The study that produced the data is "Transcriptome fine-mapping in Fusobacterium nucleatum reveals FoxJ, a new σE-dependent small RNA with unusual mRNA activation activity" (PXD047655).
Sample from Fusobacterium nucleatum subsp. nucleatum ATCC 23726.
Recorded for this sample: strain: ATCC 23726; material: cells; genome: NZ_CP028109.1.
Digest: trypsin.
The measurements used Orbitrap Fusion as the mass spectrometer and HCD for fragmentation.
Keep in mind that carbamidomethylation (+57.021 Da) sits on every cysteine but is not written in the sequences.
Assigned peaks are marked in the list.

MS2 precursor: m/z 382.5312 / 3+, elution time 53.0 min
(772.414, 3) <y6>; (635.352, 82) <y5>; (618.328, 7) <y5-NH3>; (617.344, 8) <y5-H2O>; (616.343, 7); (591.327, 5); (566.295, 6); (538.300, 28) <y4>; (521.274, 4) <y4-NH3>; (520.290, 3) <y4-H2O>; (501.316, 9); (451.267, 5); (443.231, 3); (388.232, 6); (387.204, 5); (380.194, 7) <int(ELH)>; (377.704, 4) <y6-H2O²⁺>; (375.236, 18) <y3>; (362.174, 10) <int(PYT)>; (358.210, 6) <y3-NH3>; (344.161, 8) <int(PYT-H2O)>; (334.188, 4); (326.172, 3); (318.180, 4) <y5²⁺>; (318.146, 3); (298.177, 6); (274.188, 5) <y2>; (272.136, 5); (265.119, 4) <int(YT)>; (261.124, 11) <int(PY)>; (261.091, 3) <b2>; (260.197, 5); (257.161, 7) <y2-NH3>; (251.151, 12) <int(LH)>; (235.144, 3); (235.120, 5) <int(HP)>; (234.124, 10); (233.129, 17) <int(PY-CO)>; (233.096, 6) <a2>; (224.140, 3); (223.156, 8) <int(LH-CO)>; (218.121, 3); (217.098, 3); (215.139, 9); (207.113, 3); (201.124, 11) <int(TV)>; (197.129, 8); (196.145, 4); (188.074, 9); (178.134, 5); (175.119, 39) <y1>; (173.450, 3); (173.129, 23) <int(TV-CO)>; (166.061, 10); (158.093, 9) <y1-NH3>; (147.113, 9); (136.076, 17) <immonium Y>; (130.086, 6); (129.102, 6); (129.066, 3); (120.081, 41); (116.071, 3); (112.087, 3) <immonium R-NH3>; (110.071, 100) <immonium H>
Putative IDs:
* MELHPYTVR [very high]
Formula: C51H80N14O14S
Mass error: +1.6 ppm
Protein: glycerophosphodiester phosphodiesterase (glpQ, D5REY0)
Neutral mass: 1144.572 Da
Residues the ladder does not order: M1-E2